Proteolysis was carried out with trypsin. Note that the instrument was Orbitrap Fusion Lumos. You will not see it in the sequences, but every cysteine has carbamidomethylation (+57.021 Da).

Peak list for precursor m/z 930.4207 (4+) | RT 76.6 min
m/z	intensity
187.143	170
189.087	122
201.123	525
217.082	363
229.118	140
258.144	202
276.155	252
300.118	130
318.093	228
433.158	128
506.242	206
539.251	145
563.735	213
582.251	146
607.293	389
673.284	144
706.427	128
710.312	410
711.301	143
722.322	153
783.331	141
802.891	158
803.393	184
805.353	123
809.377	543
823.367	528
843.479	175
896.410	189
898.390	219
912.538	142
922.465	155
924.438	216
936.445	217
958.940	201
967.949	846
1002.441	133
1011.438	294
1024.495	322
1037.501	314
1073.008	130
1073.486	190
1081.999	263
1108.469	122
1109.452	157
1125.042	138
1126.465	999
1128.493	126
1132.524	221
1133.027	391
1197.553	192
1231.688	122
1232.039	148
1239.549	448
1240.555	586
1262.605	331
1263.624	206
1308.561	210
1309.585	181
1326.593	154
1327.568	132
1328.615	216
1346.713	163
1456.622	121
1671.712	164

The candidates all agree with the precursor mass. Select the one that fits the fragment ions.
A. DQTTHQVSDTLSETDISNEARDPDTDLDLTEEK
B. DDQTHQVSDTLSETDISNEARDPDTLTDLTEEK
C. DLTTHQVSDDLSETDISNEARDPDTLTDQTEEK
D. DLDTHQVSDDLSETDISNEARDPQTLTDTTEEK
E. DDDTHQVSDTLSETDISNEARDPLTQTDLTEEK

DLDTHQVSDDLSETDISNEARDPQTLTDTTEEK, candidate D. In terms of matched b and y ions, the counts are 4 for A, 5 for B, 3 for C, 26 for D and 2 for E.

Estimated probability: 99%
Fragment ions: {"189.087": "internal DT-CO", "201.123": "a2", "217.082": "internal DT", "229.118": "b2", "258.144": "y2-H2O", "276.155": "y2", "318.093": "internal SDD", "433.158": "internal SETD", "506.242": "y4", "563.735": "b10²⁺", "582.251": "b5", "607.293": "y5", "710.312": "b6", "722.322": "y6", "802.891": "y14²⁺", "803.393": "y14²⁺+i", "805.353": "y7-H2O", "809.377": "b7", "823.367": "y7", "896.410": "b8", "924.438": "y16²⁺", "936.445": "y8", "958.940": "y17-H2O²⁺", "967.949": "y17²⁺", "1011.438": "b9", "1024.495": "y18²⁺", "1037.501": "y9", "1073.008": "y19-H2O²⁺", "1073.486": "y19-NH3²⁺", "1081.999": "y19²⁺", "1126.465": "b10", "1132.524": "y20²⁺", "1133.027": "y20²⁺+i", "1232.039": "y22-NH3²⁺", "1239.549": "b11", "1240.555": "y22²⁺", "1262.605": "y11", "1308.561": "b12-H2O", "1326.593": "b12", "1671.712": "b15"}